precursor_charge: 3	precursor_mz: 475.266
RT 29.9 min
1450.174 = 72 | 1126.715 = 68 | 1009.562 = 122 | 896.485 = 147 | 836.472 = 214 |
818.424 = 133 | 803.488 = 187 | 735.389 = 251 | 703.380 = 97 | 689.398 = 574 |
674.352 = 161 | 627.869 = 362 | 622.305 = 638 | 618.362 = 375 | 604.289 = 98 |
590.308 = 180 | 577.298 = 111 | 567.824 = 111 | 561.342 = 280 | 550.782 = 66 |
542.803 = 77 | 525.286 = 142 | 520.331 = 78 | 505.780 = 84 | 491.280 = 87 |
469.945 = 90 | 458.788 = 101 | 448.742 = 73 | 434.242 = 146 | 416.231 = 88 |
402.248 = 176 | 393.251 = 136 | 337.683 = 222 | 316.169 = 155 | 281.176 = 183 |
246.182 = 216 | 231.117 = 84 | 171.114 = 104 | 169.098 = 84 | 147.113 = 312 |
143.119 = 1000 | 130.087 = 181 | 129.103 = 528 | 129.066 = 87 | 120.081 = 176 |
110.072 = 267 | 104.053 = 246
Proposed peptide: KTGFMGIAGPAFVK
Confidence in the match: 99%
PTMs: none
Calculated monoisotopic mass: 1422.7693 Da
Share of listed intensity explained: 63%
Residues whose order the peaks leave open: K1-F4, M5-G6, P10-A11
Fragment annotation: y1 (147.113), y2 (246.182), y3 (393.251), y5 (561.342), y5^2 (281.176), y6 (618.362), y7 (689.398), b4 (434.242), b6 (622.305), b7 (735.389), y1-18 (129.103), y1-17 (130.087), b4-18 (416.231), b6-18 (604.289), internal AG (129.066), internal GI-28 (143.119), internal PA (169.098), internal GI (171.114), internal PAF (316.169), imm. M (104.053), imm. F (120.081)

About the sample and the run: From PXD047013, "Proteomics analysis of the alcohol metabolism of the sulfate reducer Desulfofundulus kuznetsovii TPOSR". Source species: Desulfofundulus sp. TPOSR. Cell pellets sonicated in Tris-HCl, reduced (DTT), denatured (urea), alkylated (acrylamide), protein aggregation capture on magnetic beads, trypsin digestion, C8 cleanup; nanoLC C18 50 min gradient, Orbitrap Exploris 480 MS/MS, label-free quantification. Conditions of this sample: strain: TPOSR (DSM 110707); genome: GCF_011393055.1; material: cells; treatment: lactate (20 mM) as electron donor; time: mid-exponential phase. The digest was prepared with trypsin. The instrument in this experiment was Orbitrap Exploris 480; ions were fragmented by HCD.